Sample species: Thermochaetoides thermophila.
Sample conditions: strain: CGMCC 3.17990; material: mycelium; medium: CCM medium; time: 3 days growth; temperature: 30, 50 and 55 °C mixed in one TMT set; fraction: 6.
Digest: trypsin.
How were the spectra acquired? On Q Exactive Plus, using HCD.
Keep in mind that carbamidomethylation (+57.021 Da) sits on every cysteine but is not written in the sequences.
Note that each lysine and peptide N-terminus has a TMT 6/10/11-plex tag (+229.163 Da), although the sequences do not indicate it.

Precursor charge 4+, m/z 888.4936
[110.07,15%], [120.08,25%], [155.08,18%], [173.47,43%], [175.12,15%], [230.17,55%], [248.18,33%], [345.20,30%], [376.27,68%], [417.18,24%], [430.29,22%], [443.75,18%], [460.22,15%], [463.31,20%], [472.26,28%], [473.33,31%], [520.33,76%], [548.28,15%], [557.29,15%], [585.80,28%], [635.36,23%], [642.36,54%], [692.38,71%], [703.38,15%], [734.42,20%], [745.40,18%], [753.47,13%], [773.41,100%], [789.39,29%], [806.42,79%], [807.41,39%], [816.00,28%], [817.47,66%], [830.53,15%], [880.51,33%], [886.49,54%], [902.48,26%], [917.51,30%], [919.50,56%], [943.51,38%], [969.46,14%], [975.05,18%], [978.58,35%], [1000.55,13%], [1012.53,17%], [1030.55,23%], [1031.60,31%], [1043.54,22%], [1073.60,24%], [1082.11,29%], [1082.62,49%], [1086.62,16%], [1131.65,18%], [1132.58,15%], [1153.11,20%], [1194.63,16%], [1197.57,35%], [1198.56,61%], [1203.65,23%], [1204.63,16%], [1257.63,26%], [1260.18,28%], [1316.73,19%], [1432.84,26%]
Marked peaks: 230.17: whole tag | 376.27: y1 | 430.29: b2 | 463.31: y2 | 520.33: y3 | 635.36: y4 | 642.36: b4 | 692.38: y5 | 703.38: internal TKED | 773.41: b5 | 789.39: y6-17 | 806.42: y6 | 886.49: b6 | 902.48: y7-17 | 919.50: y7 | 943.51: b7 | 975.05: y14^2 | 1012.53: b8-18 | 1030.55: b8 | 1031.60: y15^2 | 1073.60: y16-17^2 | 1082.11: y16^2 | 1082.62: y16^2 M+1 | 1153.11: b18^2 | 1194.63: b19-18^2 | 1203.65: b19^2 | 1257.63: b11-18 | 1260.18: b20^2 | 1316.73: b21^2
Best hit: VTPDMLGSTGSITITKEDTIILNGDGSK (prob. 99%)
Formula: C145[13C]12H267N34[15N]3O52S
Theoretical neutral mass: 3549.9420 Da
Precursor error: +0.9 ppm
Intensity explained: 56%
Backbone bonds with an ion: 19 of 27
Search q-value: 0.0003
Protein match: Mitochondrial heat shock protein 60-like protein (CTHT_0006080, G0RYB3)
Location: 338-365
Taxon: Chaetomium thermophilum
Neutral mass: 3549.945 Da
Order not shown by the fragments: V1-T2, P3-D4, T9-I12, T15-D18